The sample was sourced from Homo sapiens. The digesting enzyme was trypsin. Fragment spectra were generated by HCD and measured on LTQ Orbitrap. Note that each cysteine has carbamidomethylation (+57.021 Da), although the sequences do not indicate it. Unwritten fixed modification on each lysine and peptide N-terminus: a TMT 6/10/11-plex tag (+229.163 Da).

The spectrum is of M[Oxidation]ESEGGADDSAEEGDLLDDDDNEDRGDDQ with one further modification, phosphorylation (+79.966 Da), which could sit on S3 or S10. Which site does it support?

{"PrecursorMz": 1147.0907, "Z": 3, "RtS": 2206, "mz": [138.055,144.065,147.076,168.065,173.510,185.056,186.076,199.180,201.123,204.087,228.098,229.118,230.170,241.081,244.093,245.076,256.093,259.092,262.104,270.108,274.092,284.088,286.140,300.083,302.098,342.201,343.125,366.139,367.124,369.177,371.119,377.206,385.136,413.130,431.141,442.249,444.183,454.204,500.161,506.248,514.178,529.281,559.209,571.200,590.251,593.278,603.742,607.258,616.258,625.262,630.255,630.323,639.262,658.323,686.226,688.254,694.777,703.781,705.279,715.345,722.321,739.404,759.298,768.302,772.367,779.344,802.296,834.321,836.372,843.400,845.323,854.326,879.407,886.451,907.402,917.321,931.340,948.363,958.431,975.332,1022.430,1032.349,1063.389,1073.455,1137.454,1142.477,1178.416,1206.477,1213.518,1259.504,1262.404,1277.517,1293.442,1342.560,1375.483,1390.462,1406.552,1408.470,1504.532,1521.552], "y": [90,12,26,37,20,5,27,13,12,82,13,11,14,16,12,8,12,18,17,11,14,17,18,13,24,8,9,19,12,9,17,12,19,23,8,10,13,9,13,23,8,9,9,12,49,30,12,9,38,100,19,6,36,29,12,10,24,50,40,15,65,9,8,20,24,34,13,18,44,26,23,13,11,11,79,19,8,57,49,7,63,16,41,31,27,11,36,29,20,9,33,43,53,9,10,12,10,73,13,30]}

There is a fit between b4 at 722.321, b7 at 907.402 and b8 at 1022.430 and S10, and none between b4 at 722.321, b7 at 907.402 and b8 at 1022.430 and S3. Assigned site S10: M[Oxidation]ESEGGADDS[Phospho]AEEGDLLDDDDNEDRGDDQ.

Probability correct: 0.99
Annotation:
* 907.402 = b7
* 1408.470 = y12
* 722.321 = b4
* 1022.430 = b8
* 948.363 = y8
* 1293.442 = y11
* 590.251 = y5
* 958.431 = b8-64
* 836.372 = b6
* 1277.517 = b11-98
* 1063.389 = y9
* 705.279 = y6
* 1178.416 = y10
* 779.344 = b5
* 1073.455 = b9-64
* 1521.552 = y13
* 593.278 = b3
* 658.323 = b4-64
* 1206.477 = b10-98
* 1137.454 = b9
* 843.400 = b7-64
* 147.076 = y1
* 302.098 = int(ADD)
* 772.367 = b6-64
* 506.248 = b2
* 259.092 = int(EE)
* 286.140 = int(GDL)
* 834.321 = y7
* 262.104 = y2
* 241.081 = int(EE-18)
* 715.345 = b5-64
* 230.170 = tag ion
* 444.183 = int(DRGD)
* 1504.532 = b12
* 201.123 = int(DL-28)
* 1390.462 = y12-18
* 377.206 = b1
* 244.093 = y2-18
* 229.118 = int(DL)
* 879.407 = a7
* 688.254 = y6-17
* 1375.483 = b11
* 1406.552 = b12-98
* 442.249 = b2-64
* 529.281 = b3-64
* 431.141 = int(EEGD)
* 931.340 = y8-17
* 342.201 = int(DLL)
* 245.076 = y2-17